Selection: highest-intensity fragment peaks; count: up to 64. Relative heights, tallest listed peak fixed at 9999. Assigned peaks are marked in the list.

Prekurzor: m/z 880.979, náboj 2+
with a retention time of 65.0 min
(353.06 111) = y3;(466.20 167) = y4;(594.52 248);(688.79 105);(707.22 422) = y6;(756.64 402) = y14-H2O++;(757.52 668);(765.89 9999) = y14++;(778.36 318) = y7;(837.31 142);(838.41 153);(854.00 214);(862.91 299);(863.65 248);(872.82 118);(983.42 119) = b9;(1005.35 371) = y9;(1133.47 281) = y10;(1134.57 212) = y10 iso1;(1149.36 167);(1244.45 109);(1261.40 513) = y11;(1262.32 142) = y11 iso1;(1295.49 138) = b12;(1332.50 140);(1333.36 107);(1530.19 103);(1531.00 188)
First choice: TEPTAQQNLALQLAEK(+6.02)
Estimated confidence: 99%
Lower-ranked matches: -
Modifications: a heavy SILAC label on K16; Chemical formula: C69[13C]6H127N21O27; Share of listed intensity explained: 81%; Backbone bonds with an ion: 8 of 15; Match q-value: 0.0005; Organism: Mus musculus; Neutral mass: 1759.943 Da; Order not fixed by the main ion series: T1-E2, P3-A5, N8-L9, L11-Q12, A14-K16

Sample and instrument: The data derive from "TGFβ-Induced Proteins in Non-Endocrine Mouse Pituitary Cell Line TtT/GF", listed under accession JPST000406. The sample was obtained from Mus musculus. Recorded for this sample: strain: TtT/GF; material: cultured cells; silac mix: vehicle (light) and TGFβ (heavy); fraction: fraction 4. Proteolysis was carried out with trypsin. Instrument | LTQ Orbitrap. The fragment scans are low resolution (about ±0.5 m/z).